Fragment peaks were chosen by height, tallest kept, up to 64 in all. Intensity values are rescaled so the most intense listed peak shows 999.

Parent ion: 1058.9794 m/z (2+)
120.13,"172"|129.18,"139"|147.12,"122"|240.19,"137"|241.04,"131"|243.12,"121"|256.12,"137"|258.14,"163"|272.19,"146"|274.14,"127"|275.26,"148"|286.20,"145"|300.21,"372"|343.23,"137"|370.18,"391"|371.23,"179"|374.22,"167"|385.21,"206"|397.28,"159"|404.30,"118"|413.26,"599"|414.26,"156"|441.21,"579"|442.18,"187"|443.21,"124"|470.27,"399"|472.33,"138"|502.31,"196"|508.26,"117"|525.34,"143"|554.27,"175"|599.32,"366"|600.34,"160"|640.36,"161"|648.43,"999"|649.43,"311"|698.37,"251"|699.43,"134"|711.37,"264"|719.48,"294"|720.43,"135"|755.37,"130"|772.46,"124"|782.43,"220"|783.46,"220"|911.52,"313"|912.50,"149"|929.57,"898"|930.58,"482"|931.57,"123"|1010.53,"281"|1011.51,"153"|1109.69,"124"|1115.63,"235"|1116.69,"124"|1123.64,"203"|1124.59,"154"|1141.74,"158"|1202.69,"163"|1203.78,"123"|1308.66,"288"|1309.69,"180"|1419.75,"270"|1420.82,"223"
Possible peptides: {"GTDFDSWGQLVEAADQYSK": "90%"}
Elemental formula: C93H133N23O34
Precursor error: +2.7 ppm
Protein match: C2 Aida-type domain-containing protein (A0A913Y237)
Residues: 18-36
Taxon: Exaiptasia diaphana
Assigned peaks: 147.12 y1, 397.28 y3, 525.34 y4, 640.36 y5, 711.37 y6, 782.43 y7, 911.52 y8, 1010.53 y9, 1123.64 y10, 1308.66 y12, 274.14 b3, 129.18 y1-H2O, 256.12 b3-H2O, 508.26 a5 or y4-NH3, 120.13 imm. F, 912.50 y8 isotope, 1011.51 y9 isotope, 1124.59 y10 isotope, 1309.69 y12 isotope

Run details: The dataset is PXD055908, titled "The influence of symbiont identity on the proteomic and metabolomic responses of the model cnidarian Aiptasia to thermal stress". The analysed material came from Exaiptasia diaphana. The sample: material: host tissue fraction (symbionts removed). The peptides result from digestion with trypsin. Mass spectrometer Orbitrap Fusion Lumos, fragmentation HCD. The fragment scans are low resolution (about ±0.5 m/z).